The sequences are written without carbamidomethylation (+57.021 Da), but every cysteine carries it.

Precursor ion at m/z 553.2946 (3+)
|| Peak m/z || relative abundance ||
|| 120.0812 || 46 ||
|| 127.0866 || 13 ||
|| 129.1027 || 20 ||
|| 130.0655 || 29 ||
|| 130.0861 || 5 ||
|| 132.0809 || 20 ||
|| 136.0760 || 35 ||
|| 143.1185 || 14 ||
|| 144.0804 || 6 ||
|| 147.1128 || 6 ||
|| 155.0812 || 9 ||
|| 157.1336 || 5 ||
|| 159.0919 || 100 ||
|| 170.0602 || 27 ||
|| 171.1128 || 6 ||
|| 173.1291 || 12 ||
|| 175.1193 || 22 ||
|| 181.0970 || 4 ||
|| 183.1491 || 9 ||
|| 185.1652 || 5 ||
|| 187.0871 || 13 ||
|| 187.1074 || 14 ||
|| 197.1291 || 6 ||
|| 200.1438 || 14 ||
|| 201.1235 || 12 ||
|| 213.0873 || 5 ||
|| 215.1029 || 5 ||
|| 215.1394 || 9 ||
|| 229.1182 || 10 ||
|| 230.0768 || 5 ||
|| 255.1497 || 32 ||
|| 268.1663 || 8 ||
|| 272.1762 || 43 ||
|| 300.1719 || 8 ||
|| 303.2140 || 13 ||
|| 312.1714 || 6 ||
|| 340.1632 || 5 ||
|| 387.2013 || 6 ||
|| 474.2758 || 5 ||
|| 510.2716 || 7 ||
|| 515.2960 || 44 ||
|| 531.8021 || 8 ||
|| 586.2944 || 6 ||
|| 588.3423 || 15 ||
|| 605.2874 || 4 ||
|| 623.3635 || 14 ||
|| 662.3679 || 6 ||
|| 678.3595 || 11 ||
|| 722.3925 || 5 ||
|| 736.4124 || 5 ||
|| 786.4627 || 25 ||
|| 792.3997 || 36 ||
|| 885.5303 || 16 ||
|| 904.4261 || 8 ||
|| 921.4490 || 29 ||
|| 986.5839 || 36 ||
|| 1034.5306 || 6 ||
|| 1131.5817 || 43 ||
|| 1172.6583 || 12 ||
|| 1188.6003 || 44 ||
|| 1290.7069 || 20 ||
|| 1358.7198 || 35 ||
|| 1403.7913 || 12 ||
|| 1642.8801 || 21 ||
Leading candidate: WLGLGPLENYPDRK
How sure: 0.99
Mods: none
Monoisotopic mass: 1656.8624 Da
Error: -0.3 ppm
Matched intensity: 51%
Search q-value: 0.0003
Observed mass: 1656.862 Da
Fragment ions:
y1: 147.1128
y2: 303.2140
y4: 515.2960
y5: 678.3595
y6: 792.3997
y7: 921.4490
y8: 1034.5306
y9: 1131.5817
y10: 1188.6003
y12: 1358.7198
y13++: 736.4124
b2: 300.1719
y1-H2O: 129.1027
y1-NH3: 130.0861
y7-NH3: 904.4261
y10-NH3++: 586.2944
a2: 272.1762
internal GP-CO: 127.0866
internal LG-CO: 143.1185
internal GP: 155.0812
internal LG: 171.1128
internal PD: 213.0873
internal LGP: 268.1663
imm(Y): 136.0760
imm(W): 159.0919

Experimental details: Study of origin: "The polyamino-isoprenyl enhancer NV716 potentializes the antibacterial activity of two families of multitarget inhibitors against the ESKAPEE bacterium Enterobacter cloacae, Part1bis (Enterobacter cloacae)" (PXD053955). This one is from Enterobacter cloacae. Experimental condition: strain: ATCC 23355; material: cell lysate; extract: streptavidin enrichment of click-labelled proteins. Digestion was done with trypsin. MS/MS acquired on Q Exactive Plus. Where isotope peaks gave a fragment's charge, it was converted to its singly charged m/z.